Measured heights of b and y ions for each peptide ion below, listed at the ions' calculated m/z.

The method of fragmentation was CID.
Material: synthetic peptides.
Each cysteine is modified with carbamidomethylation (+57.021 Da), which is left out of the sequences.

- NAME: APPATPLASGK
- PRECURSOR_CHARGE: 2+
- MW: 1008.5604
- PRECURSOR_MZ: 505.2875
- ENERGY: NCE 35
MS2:
{169.097, 14} b2
{266.150, 2} b3
{337.187, 3} b4
{421.243, 30} y9 2+
{438.235, 5} b5
{469.769, 35} y10 2+
{572.340, 7} y6
{673.388, 6} y7
{744.425, 5} y8
{841.478, 100} y9

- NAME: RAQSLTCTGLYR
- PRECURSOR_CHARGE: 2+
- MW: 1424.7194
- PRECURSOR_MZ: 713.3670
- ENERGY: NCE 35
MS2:
{228.146, 3} b2
{329.188, 2} b6 2+
{338.182, 8} y2
{356.204, 8} b3
{385.187, 2} y6 2+
{443.236, 9} b4
{451.266, 8} y3
{459.727, 2} b8 2+
{488.237, 3} b9 2+
{492.253, 2} y8 2+
{508.288, 15} y4
{535.769, 3} y9 2+
{544.779, 3} b10 2+
{556.320, 16} b5
{599.798, 3} y10 2+
{609.336, 15} y5
{626.311, 4} b11 2+
{635.316, 1} y11 2+
{657.368, 17} b6
{769.366, 12} y6
{817.398, 15} b7
{870.414, 31} y7
{918.446, 21} b8
{975.468, 54} b9
{983.498, 20} y8
{1070.530, 35} y9
{1088.552, 100} b10
{1198.589, 27} y10
{1251.615, 61} b11
{1269.626, 61} y11

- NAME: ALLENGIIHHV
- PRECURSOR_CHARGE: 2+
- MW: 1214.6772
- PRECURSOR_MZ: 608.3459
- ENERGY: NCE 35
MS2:
{185.128, 8} b2
{255.145, 18} y2
{298.213, 10} b3
{392.204, 28} y3
{395.222, 6} y7 2+
{427.255, 9} b4
{459.743, 7} y8 2+
{481.277, 1} b9 2+
{505.288, 51} y4
{516.285, 100} y9 2+
{541.298, 11} b5
{549.806, 47} b10 2+
{572.827, 15} y10 2+
{598.320, 20} b6
{618.372, 7} y5
{675.394, 27} y6
{711.404, 9} b7
{789.437, 54} y7
{824.488, 6} b8
{918.479, 36} y8
{961.547, 11} b9
{1031.563, 22} y9
{1098.605, 2} b10

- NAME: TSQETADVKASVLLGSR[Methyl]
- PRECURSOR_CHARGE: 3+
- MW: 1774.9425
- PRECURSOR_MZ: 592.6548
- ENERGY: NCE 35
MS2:
{189.135, 8} y1
{276.167, 8} y2
{280.182, 3} y5 2+
{317.146, 3} b3
{329.716, 2} y6 2+
{333.188, 100} y3
{373.232, 1} y7 2+
{446.272, 61} y4
{472.798, 14} y9 2+
{480.735, 2} b9 2+
{516.254, 12} b10 2+
{522.332, 39} y10 2+
{547.236, 6} b5
{559.356, 56} y5
{579.846, 23} y11 2+
{609.304, 8} b12 2+
{615.364, 26} y12 2+
{618.273, 6} b6
{658.425, 10} y6
{665.888, 81} y13 2+
{722.388, 82} b14 2+
{730.409, 37} y14 2+
{733.300, 15} b7
{745.457, 8} y7
{750.899, 8} b15 2+
{794.439, 88} y15 2+
{816.494, 9} y8
{832.368, 16} b8
{837.955, 4} y16 2+
{960.463, 2} b9
{1031.500, 1} b10
{1118.532, 2} b11
{1217.601, 3} b12
{1330.769, 1} y13